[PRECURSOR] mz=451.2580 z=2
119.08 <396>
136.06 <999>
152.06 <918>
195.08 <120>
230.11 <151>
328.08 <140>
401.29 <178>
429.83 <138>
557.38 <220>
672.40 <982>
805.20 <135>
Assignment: TQDGVLIR (90%)
Elemental formula: C38H68N12O13 | Calculated monoisotopic mass: 900.5029 Da | Share of listed intensity explained: 35% | Backbone bonds with an ion: 3 of 7 | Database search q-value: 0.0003 | Protein match: FlgO domain-containing protein (VC_2207, Q9KQ00) | Species: Vibrio cholerae | Precursor neutral mass: 900.501 Da
Annotation: 230.11 = b2; 401.29 = y3; 557.38 = y5; 672.40 = y6

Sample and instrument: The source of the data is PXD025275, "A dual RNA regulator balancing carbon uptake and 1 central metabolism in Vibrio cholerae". The biological material was derived from Vibrio cholerae O1 biovar El Tor str. N16961. The sample: material: cell lysate immunoprecipitate; genotype: wild type with empty vector control; treatment: anti-FLAG pull-down; medium: LB; time: mid-log phase. Enzymatic digestion was performed using trypsin. Spectra were recorded on Q Exactive Plus using HCD fragmentation.